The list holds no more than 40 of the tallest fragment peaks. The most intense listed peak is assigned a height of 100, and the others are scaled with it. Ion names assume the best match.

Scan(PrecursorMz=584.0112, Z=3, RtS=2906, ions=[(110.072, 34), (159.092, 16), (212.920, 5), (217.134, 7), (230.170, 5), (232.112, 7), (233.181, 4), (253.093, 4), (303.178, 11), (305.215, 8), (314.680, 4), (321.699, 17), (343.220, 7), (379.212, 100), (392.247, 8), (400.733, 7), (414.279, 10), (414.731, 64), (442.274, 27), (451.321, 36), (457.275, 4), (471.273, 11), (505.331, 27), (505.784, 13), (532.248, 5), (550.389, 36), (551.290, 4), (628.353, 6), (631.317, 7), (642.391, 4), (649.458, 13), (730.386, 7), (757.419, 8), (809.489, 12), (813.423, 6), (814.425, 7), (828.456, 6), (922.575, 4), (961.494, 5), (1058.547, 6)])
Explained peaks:
m/z 451.321: y1 +K[TMTpro]
m/z 550.389: y2 +V
m/z 649.458: y3 +V
m/z 809.489: y4 +C[Carbamidomethyl]
m/z 922.575: y5 +L
m/z 392.247: b1 +[TMTpro]-S
m/z 505.331: b2 +L
m/z 642.391: b3 +H
m/z 321.699: b3++
m/z 757.419: b4 +D
m/z 379.212: b4++
m/z 828.456: b5 +A
m/z 414.731: b5++
m/z 471.273: b6++ +L
m/z 551.290: b7++ +C[Carbamidomethyl]
m/z 253.093: internal HD
m/z 110.072: imm. H
m/z 305.215: cleaved tag
Peptide call: [TMTpro]-SLHDALC[Carbamidomethyl]VVK[TMTpro] (prob. 99%)
Mods: a TMTpro tag on the N-terminus, carbamidomethylation on C7 and a TMTpro tag on K10; Chemical formula: C65[13C]14H134N16[15N]4O21S; Calculated mass: 1749.0104 Da; Mass error: +0.8 ppm; Explained intensity: 69%; Cleavages seen: 9 of 9; Protein match: T-complex protein 1 subunit alpha (TCP1, P17987); Position in protein: 391-400; Organism: Homo sapiens

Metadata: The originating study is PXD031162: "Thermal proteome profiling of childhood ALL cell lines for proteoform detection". Taxon: Homo sapiens. The sample: material: cells; health: childhood B cell precursor acute lymphoblastic leukemia; extract: soluble protein after heat treatment; fraction: 55. The protease used was trypsin. Acquisition: HCD on Q Exactive HF.